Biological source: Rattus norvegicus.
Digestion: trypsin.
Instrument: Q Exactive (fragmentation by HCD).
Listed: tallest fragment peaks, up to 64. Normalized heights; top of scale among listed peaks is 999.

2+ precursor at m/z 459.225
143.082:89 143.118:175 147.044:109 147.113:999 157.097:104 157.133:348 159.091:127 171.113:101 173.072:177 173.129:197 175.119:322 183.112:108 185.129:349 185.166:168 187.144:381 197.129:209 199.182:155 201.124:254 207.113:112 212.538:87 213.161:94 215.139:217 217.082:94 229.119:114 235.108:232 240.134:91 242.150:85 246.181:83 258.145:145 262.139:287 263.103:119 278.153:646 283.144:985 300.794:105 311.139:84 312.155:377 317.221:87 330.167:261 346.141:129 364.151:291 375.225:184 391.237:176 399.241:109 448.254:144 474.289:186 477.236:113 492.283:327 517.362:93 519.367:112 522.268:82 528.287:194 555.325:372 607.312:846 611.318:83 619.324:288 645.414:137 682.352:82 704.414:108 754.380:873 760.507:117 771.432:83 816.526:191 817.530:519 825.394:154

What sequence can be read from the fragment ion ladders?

The neutral mass calculated from the precursor m/z 459.225 and charge 2+ is 916.435 Da.

With water plus a proton (19.018) as the starting point, the y ladder from the C-terminus reads:
y1 147.113: +128.095 = K
y2 278.153: +131.040 = M
y3 391.237: +113.084 = L/I
y4 492.283: +101.046 = T
y5 607.312: +115.029 = D
y6 754.380: +147.068 = F
How far from the last y ion to MH+? 163.06 = Y

Sequence matched: YFDTLMK (theoretical mass 916.436 Da). These steps cannot tell L from I.

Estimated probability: 0.99
Peak assignments:
y1: 147.113
y2: 278.153
a2: 283.144
b2: 311.139
internal DTL-18: 312.155
internal DTL: 330.167
internal FDT-18: 346.141
internal FDT: 364.151
y3: 391.237
internal FDTL: 477.236
y4: 492.283
y5: 607.312
y6: 754.380